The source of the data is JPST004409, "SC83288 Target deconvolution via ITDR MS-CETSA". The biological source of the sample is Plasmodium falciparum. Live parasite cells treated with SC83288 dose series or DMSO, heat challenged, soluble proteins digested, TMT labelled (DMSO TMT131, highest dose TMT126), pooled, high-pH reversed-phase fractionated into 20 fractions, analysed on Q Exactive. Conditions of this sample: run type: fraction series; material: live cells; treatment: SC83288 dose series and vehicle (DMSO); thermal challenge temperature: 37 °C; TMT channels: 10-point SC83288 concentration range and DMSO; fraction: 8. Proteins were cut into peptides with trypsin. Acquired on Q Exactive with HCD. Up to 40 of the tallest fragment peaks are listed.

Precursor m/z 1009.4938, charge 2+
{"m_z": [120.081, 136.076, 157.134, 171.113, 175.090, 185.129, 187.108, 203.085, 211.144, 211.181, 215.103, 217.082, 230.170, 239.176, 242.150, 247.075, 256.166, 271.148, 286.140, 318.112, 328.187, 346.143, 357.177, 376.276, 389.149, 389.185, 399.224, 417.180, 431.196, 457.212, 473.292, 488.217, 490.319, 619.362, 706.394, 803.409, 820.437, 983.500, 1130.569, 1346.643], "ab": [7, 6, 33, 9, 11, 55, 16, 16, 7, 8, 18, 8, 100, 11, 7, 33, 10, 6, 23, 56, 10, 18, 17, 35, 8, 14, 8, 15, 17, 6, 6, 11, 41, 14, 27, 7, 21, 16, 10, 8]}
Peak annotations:
ion	m/z
y1 +K[TMT6plex]	376.276
y2 +N	490.319
y3 +E	619.362
y4 +S	706.394
y5 +N	820.437
y6 +Y	983.500
y7 +F	1130.569
y9 +SE	1346.643
b2 +IA	185.129
b4 +MD	431.196
y2-NH3	473.292
y5-NH3	803.409
a2	157.134
int VA	171.113
int AM-CO	175.090
int DV-CO	187.108
int AM	203.085
int DV	215.103
int SE	217.082
int VAA	242.150
int MD	247.075
int DVA	286.140
int AMD	318.112
int MDV	346.143
int DVAA	357.177
int AMDV	417.180
imm(F)	120.081
imm(Y)	136.076
tag ion	230.170
What it could be:
- IAMDVAASEFYNSENK[TMT6plex] (secure, 99%)
Modified residues: a TMT 6/10/11-plex tag on K16
Formula: C85[13C]4H137N20[15N]O30S
Precursor mass error: +3.2 ppm
Share of listed intensity explained: 87%
Bond coverage: 10 of 15
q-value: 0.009
Measured neutral mass: 2016.973 Da
Order not fixed by the main ion series: I1-A2, M3-D4, V5-A7, S8-E9